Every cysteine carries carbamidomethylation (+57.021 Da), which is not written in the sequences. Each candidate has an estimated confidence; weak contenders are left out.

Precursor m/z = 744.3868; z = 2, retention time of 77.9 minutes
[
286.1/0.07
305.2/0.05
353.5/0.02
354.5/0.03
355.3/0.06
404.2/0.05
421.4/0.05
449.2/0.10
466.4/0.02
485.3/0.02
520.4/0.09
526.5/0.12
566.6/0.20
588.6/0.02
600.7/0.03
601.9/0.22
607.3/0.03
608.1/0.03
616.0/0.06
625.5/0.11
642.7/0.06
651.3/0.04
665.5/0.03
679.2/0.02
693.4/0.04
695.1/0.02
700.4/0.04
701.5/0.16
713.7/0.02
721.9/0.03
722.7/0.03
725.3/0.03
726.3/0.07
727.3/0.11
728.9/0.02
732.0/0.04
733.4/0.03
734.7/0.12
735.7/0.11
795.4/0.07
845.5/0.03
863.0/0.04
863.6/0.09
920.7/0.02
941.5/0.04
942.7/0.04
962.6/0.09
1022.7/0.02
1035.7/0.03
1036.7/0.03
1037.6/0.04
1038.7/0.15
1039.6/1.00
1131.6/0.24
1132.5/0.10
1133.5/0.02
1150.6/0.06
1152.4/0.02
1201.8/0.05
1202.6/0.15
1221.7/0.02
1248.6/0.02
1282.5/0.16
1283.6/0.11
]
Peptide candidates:
1) GEVYPFGIVGMANK[Label:13C(6)] - 0.99
Mods: a heavy SILAC label on K14
Molecular formula: C62[13C]6H104N16O19S
Calculated monoisotopic mass: 1486.7586 Da
Precursor mass error: +0.3 ppm
Share of listed intensity explained: 47%
Bonds covered: 7 of 13
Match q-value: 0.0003
Measured neutral mass: 1486.759 Da
Residues whose order the peaks leave open: G1-V3, P5-F6, G7-I8, G10-M11, N13-K14
Peak annotations: 286.1 b3, 421.4 a4, 449.2 b4, 520.4 y10++, 526.5 y5, 601.9 y11++, 625.5 y6, 665.5 a6, 693.4 b6, 795.4 y8, 845.5 b8-H2O, 863.6 b8, 962.6 b9, 1039.6 y10, 1150.6 b11, 1202.6 y11, 1221.7 b12

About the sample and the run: Origin (species): Mus musculus. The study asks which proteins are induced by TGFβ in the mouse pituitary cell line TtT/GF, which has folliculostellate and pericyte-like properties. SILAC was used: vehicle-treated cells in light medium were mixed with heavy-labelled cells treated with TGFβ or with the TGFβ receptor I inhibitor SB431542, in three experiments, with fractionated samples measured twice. Sample conditions: strain: TtT/GF; material: cultured cells; silac mix: vehicle (light) and SB431542 TGFβ receptor I inhibitor (heavy); fraction: fraction 20. Proteins were digested with trypsin. Instrument: LTQ Orbitrap. The fragment scans are low resolution (about ±0.5 m/z).